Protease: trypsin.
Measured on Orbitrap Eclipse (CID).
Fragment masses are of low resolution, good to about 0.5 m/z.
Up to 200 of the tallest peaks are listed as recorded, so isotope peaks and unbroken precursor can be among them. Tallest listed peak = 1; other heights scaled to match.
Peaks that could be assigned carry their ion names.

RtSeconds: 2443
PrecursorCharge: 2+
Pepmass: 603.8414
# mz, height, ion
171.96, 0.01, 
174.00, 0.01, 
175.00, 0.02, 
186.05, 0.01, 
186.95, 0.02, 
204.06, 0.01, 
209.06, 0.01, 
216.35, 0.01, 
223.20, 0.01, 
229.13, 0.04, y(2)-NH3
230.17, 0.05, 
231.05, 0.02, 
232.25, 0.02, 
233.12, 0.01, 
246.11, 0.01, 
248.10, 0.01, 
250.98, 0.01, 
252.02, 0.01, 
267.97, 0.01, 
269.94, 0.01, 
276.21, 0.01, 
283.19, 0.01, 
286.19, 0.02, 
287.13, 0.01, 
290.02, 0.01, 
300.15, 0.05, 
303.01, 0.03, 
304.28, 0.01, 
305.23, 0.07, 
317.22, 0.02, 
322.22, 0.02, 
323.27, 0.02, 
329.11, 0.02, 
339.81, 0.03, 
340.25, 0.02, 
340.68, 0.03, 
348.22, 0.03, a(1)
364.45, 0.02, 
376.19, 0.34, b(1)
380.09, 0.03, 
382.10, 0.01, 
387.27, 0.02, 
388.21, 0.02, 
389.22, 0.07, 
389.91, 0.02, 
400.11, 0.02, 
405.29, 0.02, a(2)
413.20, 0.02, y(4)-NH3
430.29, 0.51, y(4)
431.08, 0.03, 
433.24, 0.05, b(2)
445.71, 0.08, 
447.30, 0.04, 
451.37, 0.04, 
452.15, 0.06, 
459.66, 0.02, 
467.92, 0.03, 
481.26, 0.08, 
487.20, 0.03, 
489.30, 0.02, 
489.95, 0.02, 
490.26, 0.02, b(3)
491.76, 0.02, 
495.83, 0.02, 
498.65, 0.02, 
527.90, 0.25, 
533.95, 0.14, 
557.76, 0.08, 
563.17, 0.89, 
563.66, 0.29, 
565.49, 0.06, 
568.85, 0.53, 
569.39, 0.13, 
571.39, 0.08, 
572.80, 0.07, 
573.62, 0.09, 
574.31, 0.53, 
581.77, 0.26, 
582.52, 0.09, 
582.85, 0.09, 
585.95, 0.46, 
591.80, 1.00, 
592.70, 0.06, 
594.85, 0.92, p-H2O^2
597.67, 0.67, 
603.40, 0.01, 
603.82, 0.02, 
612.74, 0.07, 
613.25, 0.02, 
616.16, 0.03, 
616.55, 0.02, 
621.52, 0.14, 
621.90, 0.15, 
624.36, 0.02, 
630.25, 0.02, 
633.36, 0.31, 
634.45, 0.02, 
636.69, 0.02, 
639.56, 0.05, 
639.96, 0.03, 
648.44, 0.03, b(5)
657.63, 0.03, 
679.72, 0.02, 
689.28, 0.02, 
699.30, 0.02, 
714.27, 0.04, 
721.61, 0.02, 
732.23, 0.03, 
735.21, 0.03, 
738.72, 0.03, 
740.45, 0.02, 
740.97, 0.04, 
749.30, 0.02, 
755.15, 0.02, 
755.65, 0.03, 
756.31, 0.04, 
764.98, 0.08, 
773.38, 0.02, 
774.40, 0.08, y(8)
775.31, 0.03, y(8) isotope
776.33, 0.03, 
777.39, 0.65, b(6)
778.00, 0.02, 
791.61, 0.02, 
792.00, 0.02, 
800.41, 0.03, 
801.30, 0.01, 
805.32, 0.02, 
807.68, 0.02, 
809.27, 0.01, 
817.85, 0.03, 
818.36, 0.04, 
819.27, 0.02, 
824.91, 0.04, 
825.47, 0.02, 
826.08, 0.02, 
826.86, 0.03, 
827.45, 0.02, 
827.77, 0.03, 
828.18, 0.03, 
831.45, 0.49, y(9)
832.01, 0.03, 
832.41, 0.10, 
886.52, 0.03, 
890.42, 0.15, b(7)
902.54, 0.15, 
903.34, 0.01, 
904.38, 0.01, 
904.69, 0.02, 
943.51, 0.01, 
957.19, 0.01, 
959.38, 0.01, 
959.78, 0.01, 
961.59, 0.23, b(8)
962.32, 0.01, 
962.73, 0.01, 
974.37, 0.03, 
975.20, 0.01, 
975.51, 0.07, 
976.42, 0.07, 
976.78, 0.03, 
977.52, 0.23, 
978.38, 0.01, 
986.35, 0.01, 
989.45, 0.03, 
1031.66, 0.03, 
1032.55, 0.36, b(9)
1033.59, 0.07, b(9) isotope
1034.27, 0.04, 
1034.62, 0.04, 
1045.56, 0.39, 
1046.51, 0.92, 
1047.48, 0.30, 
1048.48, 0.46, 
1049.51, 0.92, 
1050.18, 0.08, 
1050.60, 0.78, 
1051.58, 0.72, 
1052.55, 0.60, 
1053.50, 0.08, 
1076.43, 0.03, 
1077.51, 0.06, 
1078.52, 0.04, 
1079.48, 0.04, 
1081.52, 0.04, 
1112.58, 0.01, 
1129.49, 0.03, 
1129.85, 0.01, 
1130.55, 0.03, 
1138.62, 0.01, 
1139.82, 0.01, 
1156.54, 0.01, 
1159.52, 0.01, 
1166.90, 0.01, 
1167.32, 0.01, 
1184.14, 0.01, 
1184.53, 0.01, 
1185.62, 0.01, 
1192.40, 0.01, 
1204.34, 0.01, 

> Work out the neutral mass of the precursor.
Multiplying (m/z − 1.00728) by 2 gives a neutral mass of 1205.668 Da.

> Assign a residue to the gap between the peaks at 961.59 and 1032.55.
Observed difference: 70.96. Matching residue: alanine (A). Residue mass: 71.04.

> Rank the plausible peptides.
[TMTpro]-AGGTGELAAR (almost certain)

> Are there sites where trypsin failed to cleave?
No missed cleavages.

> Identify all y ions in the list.
y4, y8 and y9.